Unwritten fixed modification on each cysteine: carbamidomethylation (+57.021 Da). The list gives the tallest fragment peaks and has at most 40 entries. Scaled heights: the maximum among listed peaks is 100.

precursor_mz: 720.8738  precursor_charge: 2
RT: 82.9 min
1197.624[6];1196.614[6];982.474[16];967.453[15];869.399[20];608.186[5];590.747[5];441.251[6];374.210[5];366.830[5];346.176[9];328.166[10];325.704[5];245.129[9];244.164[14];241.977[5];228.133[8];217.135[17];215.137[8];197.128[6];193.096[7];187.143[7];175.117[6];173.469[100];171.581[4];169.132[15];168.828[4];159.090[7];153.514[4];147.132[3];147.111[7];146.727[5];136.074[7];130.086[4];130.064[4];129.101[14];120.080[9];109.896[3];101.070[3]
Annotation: 147.111 = y1, 244.164 = y2, 869.399 = y7, 982.474 = y8, 1196.614 = y10, 245.129 = b2, 346.176 = b3, 129.101 = y1-H2O, 130.086 = y1-NH3, 374.210 = y3-NH3, 328.166 = b3-H2O, 441.251 = b4-H2O, 217.135 = a2, 120.080 = imm. F, 136.074 = imm. Y, 1197.624 = y10 isotope
Best candidate: IMTLIYAEDFPK, 99%
Modifications: none
Calculated mass: 1439.7370 Da
Cleavages seen: 6 of 11
Source protein: Amine sulfotransferase (H4Q32_000463, A0ABQ8LIF9)
Organism: Labeo rohita
Precursor neutral mass: 1439.733 Da
Order not shown by the fragments: I1-M2, Y6-F10

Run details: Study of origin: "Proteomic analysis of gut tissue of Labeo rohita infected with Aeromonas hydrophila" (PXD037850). The material is from Labeo rohita. Sample details: material: intestine tissue; treatment: vehicle (PBS injection); time: 48 hours post infection. Digestion protease: trypsin. Instrument and fragmentation method: Orbitrap Fusion, HCD.